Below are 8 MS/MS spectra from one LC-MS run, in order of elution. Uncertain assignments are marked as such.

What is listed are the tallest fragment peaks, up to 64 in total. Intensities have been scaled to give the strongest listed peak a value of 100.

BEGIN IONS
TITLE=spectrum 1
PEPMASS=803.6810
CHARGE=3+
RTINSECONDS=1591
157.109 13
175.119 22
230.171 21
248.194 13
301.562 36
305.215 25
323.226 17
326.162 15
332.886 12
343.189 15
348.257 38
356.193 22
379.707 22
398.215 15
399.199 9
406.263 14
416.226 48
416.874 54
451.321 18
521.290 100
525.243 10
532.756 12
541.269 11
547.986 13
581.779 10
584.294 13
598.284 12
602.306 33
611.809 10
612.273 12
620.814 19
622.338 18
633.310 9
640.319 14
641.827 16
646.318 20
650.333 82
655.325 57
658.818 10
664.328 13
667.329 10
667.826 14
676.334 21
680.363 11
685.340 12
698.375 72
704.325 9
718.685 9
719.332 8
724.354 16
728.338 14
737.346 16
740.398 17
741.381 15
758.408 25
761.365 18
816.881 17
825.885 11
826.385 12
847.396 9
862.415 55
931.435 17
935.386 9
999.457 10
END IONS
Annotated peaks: y1+ at 175.119, y4+ at 416.226, y6+ at 758.408, y6++ at 379.707, b1+ at 406.263, b2+ at 521.290, b3+ at 650.333, b5+ at 862.415, y1-H2O+ at 157.109, y4-H2O+ at 398.215, y4-NH3+ at 399.199, y6-H2O+ at 740.398, y6-NH3+ at 741.381, y11-H3PO4++ at 641.827, b6-H3PO4+ at 931.435, a3+ at 622.338, tag ion at 305.215
Suggested sequence: [TMTpro]-TDEPDS[Phospho]PS[Phospho]SRDWRPGSR
Match confidence: tentative
Alternatives: [TMTpro]-TDEPDS[Phospho]PSS[Phospho]RDWRPGSR - tentative
The peaks do not settle the modification site.
Protein: Dixin (Dixdc1, Q80Y83) | Protein's organism: Mus musculus | Neutral mass: 2408.021 Da

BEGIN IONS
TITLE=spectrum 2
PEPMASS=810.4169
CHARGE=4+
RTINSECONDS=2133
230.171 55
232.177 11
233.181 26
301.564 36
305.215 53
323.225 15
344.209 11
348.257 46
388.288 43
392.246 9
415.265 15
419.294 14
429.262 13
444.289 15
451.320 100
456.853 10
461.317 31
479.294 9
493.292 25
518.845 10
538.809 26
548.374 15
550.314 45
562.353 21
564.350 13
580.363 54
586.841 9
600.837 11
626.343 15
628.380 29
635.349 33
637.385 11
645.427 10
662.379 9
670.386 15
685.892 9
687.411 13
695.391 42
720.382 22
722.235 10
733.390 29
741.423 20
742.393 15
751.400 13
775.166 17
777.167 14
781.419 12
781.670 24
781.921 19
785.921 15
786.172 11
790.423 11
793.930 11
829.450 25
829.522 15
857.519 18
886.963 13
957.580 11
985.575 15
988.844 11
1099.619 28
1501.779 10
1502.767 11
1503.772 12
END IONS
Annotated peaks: y1+ at 451.320, y2+ at 580.363, y3+ at 695.391, y4++ at 564.350, y5++ at 628.380, y6++ at 685.892, y8++ at 793.930, y9++ at 829.450, y10++ at 886.963, b1+ at 461.317, b3+ at 687.411, b3++ at 344.209, b5+ at 857.519, b5++ at 429.262, b6+ at 985.575, b6++ at 493.292, b7+ at 1099.619, b7++ at 550.314, b8++ at 600.837, y2-H2O+ at 562.353, b3-NH3+ at 670.386, b4-NH3+ at 741.423, b9-H3PO4++ at 635.349, b11-H3PO4++ at 742.393, a5+ at 829.522, a6+ at 957.580, p-H3PO4++++ at 785.921, tag ion at 305.215, p-H3PO4++++ iso1 at 786.172
Suggested sequence: [TMTpro]-RPEAVQNTS[Phospho]VDASEDQK[TMTpro]DEK[TMTpro]
Match confidence: fairly confident
Monoisotopic mass: 3237.6336 Da | Error: +1.5 ppm | Matched intensity: 53% | Neutral mass: 3237.638 Da

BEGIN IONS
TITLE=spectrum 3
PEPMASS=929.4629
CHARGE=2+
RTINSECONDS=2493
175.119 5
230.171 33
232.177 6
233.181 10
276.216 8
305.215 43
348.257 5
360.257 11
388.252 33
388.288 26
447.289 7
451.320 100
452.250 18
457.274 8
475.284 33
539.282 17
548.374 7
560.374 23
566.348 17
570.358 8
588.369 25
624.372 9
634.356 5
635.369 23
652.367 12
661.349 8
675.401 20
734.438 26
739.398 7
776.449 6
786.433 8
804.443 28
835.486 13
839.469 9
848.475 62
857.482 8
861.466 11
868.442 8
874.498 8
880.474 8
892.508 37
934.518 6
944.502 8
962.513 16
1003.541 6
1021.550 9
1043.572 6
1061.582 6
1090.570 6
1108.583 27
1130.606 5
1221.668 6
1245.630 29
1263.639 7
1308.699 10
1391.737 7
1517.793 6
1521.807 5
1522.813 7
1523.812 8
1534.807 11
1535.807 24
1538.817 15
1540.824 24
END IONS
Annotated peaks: y1+ at 451.320, y2+ at 566.348, b1+ at 452.250, b2+ at 539.282, b3+ at 652.367, b4+ at 739.398, b5+ at 868.442, y3-H3PO4+ at 635.369, y4-H3PO4+ at 734.438, y5-H3PO4+ at 835.486, y6-H3PO4+ at 892.508, y7-H3PO4+ at 1021.550, y8-H3PO4+ at 1108.583, y9-H3PO4+ at 1221.668, y10-H3PO4+ at 1308.699, b2-CH4SO+ at 475.284, b3-CH4SO+ at 588.369, b3-H2O+ at 634.356, b4-CH4SO+ at 675.401, b5-CH4SO+ at 804.443, b6-CH4SO+ at 861.466, b7-CH4SO+ at 962.513, b8-CH4SO+ at 1061.582, a3+ at 624.372, p-H3PO4++ at 880.474, tag ion at 305.215
Suggested sequence: [TMTpro]-M[Oxidation]SISEGTVS[Phospho]DK[TMTpro]
Match confidence: confident
Monoisotopic mass: 1856.9088 Da | Error: +1.3 ppm | Matched intensity: 53% | Protein: Microtubule-associated protein 1B (Map1b, P14873) | Protein's organism: Mus musculus | Neutral mass: 1856.911 Da

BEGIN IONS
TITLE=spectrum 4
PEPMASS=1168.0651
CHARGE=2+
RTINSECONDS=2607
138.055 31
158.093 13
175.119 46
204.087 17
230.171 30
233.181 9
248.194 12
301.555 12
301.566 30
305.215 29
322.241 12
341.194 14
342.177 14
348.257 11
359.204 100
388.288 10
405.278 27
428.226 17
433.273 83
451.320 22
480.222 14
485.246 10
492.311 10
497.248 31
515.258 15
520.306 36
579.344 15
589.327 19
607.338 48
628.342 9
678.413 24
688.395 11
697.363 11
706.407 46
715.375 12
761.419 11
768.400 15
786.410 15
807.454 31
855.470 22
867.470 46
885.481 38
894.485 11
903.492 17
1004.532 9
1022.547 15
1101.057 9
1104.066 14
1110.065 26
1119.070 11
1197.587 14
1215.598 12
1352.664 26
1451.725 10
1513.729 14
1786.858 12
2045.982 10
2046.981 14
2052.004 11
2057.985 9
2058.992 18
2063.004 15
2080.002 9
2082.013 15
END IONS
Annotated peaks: y1+ at 175.119, y3+ at 359.204, b1+ at 433.273, b2+ at 520.306, b3+ at 607.338, b4+ at 706.407, b5+ at 807.454, b6+ at 894.485, b7+ at 1022.547, b10+ at 1352.664, b11+ at 1451.725, y1-NH3+ at 158.093, y3-H2O+ at 341.194, y3-NH3+ at 342.177, y4-H3PO4+ at 428.226, y5-H3PO4+ at 515.258, y6-H3PO4+ at 628.342, y7-H3PO4+ at 715.375, y8-H3PO4+ at 786.410, y9-H3PO4+ at 885.481, y12-H3PO4+ at 1215.598, b3-H2O+ at 589.327, b4-H2O+ at 688.395, b7-H2O+ at 1004.532, a1+ at 405.278, a2+ at 492.311, a3+ at 579.344, a4+ at 678.413, p-H3PO4++ at 1119.070, tag ion at 305.215
Suggested sequence: [TMTpro]-QSSVTSQSQDVASLSS[Phospho]PSR
Match confidence: confident
Monoisotopic mass: 2334.1025 Da | Error: +5.6 ppm | Matched intensity: 58% | Protein: Calcium-transporting ATPase (Atp2b2, S4R1C4) | Protein's organism: Mus musculus | Neutral mass: 2334.116 Da

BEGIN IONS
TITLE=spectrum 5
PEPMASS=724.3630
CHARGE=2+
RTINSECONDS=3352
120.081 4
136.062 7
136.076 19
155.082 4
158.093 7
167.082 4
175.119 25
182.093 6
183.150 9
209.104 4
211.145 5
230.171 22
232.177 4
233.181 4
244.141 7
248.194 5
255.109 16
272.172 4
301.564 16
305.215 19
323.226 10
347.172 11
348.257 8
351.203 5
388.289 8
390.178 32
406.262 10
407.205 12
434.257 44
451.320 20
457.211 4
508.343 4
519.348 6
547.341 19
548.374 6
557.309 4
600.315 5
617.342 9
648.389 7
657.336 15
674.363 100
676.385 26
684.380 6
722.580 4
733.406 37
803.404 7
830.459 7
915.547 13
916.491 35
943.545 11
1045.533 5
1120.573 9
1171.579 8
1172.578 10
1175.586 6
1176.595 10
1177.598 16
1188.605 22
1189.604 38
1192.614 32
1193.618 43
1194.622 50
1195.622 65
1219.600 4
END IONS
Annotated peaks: y1+ at 175.119, b1+ at 434.257, b2+ at 547.341, b3+ at 676.385, b4+ at 733.406, b5+ at 830.459, b6+ at 943.545, y1-NH3+ at 158.093, y2-H3PO4+ at 244.141, y3-H3PO4+ at 407.205, y5-H3PO4+ at 617.342, y6-H3PO4+ at 674.363, y7-H3PO4+ at 803.404, y8-H3PO4+ at 916.491, a1+ at 406.262, a2+ at 519.348, a3+ at 648.389, a6+ at 915.547, imm Y at 136.076, tag ion at 305.215
Suggested sequence: [TMTpro]-ELEGPIYS[Phospho]R
Match confidence: confident
Monoisotopic mass: 1446.7081 Da | Error: +2.3 ppm | Matched intensity: 42% | Protein: SLIT-ROBO Rho GTPase-activating protein 2 (Srgap2, Q91Z67) | Protein's organism: Mus musculus | Neutral mass: 1446.711 Da

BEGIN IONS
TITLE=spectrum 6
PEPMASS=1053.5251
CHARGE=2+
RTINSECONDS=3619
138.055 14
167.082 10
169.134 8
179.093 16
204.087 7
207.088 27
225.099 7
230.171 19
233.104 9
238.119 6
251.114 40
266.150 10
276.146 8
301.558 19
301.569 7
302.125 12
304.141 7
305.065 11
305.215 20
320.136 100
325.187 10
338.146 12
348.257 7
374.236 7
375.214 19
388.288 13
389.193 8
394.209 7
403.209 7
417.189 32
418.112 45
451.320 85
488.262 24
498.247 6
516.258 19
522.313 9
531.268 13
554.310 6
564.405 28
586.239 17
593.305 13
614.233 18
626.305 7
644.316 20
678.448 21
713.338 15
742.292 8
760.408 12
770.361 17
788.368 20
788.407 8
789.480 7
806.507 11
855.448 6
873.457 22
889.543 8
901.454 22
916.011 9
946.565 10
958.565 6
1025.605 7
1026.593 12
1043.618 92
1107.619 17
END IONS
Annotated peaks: y1+ at 451.320, y2+ at 564.405, y3+ at 678.448, y4+ at 806.507, y7+ at 1107.619, b2+ at 251.114, b3+ at 418.112, b5+ at 614.233, b6+ at 742.292, y4-NH3+ at 789.480, y5-CH4SO+ at 889.543, y6-CH4SO+ at 946.565, y7-CH4SO+ at 1043.618, b2-H2O+ at 233.104, b3-H3PO4+ at 320.136, b4-H3PO4+ at 417.189, b5-H3PO4+ at 516.258, b6-H3PO4+ at 644.316, b8-H3PO4+ at 788.368, b9-H3PO4+ at 901.454, a5+ at 586.239, int HS[Phospho] at 305.065, int PVQ at 325.187, tag ion at 305.215
Suggested sequence: [Acetyl]-AHS[Phospho]PVQSGLPGM[Oxidation]QNLK[TMTpro]
Match confidence: confident
Monoisotopic mass: 2105.0301 Da | Error: +2.6 ppm | Matched intensity: 60% | Protein: Serine/threonine-protein kinase 24 (Stk24, Q99KH8) | Protein's organism: Mus musculus | Neutral mass: 2105.036 Da

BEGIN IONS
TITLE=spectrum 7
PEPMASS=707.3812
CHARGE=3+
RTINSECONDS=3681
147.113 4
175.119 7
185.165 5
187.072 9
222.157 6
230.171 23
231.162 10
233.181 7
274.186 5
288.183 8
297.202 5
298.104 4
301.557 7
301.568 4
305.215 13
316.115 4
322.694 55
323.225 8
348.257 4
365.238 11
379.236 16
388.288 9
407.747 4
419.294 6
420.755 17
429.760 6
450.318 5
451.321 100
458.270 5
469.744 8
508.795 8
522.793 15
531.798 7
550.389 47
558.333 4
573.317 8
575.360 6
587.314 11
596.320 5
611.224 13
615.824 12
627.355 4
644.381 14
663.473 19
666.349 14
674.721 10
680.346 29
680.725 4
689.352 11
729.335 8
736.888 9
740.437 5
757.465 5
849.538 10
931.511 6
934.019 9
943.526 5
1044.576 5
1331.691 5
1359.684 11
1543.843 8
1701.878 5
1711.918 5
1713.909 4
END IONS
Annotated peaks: y1+ at 451.321, y2+ at 550.389, y3+ at 663.473, y5+ at 849.538, b1++ at 231.162, b2+ at 575.360, b2++ at 288.183, b10++ at 729.335, b2-NH3+ at 558.333, b3-H3PO4+ at 644.381, b3-H3PO4++ at 322.694, b4-H3PO4+ at 757.465, b4-H3PO4++ at 379.236, b5-H3PO4++ at 429.760, b5-H2O++ at 469.744, b6-H3PO4++ at 458.270, b7-H3PO4+ at 1044.576, b7-H3PO4++ at 522.793, b8-H3PO4++ at 587.314, b9-H3PO4++ at 615.824, b10-H3PO4+ at 1359.684, b10-H3PO4++ at 680.346, b11-H3PO4++ at 736.888, p-H3PO4+++ at 674.721, int GE at 187.072, int GEE-H2O at 298.104, int GEE at 316.115, tag ion at 305.215
Suggested sequence: [TMTpro]-RNS[Phospho]LTGEEGELVK[TMTpro]
Match confidence: confident
Monoisotopic mass: 2119.1171 Da | Error: +2.2 ppm | Matched intensity: 64% | Protein: Sphingosine-1-phosphate phosphatase 1 (Sgpp1, Q9JI99) | Protein's organism: Mus musculus | Neutral mass: 2119.122 Da

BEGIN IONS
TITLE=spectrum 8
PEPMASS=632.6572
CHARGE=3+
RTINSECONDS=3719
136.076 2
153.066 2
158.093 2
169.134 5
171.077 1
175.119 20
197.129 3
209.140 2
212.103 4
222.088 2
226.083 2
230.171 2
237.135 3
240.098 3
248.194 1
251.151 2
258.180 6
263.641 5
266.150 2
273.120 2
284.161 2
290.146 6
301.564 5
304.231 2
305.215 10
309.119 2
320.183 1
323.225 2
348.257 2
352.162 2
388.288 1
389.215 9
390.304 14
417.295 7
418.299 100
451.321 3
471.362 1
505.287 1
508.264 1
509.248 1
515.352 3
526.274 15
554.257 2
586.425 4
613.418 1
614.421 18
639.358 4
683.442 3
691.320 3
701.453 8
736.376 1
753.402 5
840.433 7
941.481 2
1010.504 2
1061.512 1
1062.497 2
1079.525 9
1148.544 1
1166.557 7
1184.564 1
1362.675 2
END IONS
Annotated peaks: y1+ at 175.119, y2+ at 290.146, y3+ at 389.215, y4+ at 526.274, y4++ at 263.641, y5+ at 639.358, y5++ at 320.183, y6+ at 753.402, y7+ at 840.433, y8+ at 941.481, b1+ at 418.299, b2+ at 515.352, b3+ at 614.421, b4+ at 701.453, y1-NH3+ at 158.093, y2-NH3+ at 273.120, y4-H2O+ at 508.264, y4-NH3+ at 509.248, y6-NH3+ at 736.376, y9-H3PO4+ at 1010.504, y11-H3PO4+ at 1184.564, b4-H2O+ at 683.442, a1+ at 390.304, a3+ at 586.425, int PV-CO at 169.134, int PV at 197.129, int HV-CO at 209.140, int HV at 237.135, int LH at 251.151, int PVS-H2O at 266.150, int PVS at 284.161, int HVD at 352.162, tag ion at 305.215
Suggested sequence: [TMTpro]-LPVSSS[Phospho]TSNLHVDR
Match confidence: leaning
Alternatives: [TMTpro]-LPVSS[Phospho]STSNLHVDR - doubtful
The peaks do not settle the modification site.
Protein: Tetratricopeptide repeat protein 7B (Ttc7b, E9Q6P5) | Protein's organism: Mus musculus | Neutral mass: 1894.950 Da

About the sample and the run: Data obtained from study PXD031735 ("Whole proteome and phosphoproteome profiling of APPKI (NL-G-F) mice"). This sample is of Mus musculus origin. The peptides result from digestion with trypsin. The mass spectrometer used was Q Exactive HF, with HCD as the fragmentation method.